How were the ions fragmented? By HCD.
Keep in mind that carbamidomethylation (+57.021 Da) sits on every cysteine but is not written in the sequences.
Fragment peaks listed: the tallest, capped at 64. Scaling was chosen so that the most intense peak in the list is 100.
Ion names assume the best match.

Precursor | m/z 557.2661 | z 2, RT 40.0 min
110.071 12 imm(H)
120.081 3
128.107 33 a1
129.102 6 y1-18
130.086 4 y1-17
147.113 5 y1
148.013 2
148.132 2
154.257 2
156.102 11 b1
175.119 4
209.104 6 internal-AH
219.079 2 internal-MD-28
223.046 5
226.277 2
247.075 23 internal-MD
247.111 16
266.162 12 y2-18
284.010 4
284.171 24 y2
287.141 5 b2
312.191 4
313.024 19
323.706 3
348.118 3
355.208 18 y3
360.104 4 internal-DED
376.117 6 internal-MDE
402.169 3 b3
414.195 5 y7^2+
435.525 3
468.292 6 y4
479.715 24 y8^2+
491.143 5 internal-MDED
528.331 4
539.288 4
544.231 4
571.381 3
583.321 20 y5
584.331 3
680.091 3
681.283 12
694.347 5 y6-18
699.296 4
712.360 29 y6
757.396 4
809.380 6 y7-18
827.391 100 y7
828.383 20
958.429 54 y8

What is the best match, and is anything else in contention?
(ac)-LMDEDIAHK 0.99

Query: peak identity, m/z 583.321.
The signal at m/z 583.321 is annotated y5: the last 5 residues (DIAHK), charge 1+.

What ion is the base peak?
That's y7 at m/z 827.391, in other words the last 7 residues (DEDIAHK), charge 1+.

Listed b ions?
b1, b2 and b3.

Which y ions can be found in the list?
y1, y2, y3, y4, y5, y6, y7 and y8.